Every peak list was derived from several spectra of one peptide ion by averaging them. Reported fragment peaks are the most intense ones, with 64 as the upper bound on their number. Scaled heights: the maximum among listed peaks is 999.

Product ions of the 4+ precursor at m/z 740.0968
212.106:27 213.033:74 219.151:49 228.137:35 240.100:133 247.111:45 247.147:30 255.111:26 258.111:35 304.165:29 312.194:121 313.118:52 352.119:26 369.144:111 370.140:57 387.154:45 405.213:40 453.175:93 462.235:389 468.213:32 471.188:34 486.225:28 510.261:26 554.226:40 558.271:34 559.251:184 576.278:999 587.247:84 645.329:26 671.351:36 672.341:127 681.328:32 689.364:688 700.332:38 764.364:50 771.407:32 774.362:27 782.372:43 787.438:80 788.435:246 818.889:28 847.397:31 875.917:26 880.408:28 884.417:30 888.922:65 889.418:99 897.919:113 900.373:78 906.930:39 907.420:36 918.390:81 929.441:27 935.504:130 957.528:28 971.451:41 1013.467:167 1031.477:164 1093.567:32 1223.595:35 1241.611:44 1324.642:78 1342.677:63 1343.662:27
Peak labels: 304.165 y2; 405.213 y3; 462.235 y4; 576.278 y5; 689.364 y6; 788.435 y7; 935.504 y8; 1093.567 y10; 258.111 b2; 387.154 b3; 486.225 b4; 558.271 y5-H2O; 559.251 y5-NH3; 671.351 y6-H2O; 672.341 y6-NH3; 771.407 y7-NH3; 510.261 y9-NH3^2; 240.100 b2-H2O; 369.144 b3-H2O; 468.213 b4-H2O; 219.151 internal-FV-CO; 228.137 internal-IN; 247.147 internal-FV
Match: EQEVYMGEIPLMT[GG]DNGTFVINGTER (90%)
Mods: a diglycine remnant of ubiquitin on T13 | Molecular formula: C126H197N33O45S2 | Bond coverage: 11 of 24 | Taxon: Escherichia coli | Order not shown by the fragments: E1-Q2, Y5-N15, G16-T17, E24-R25

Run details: Organism of origin: Escherichia coli. Fragmentation by HCD.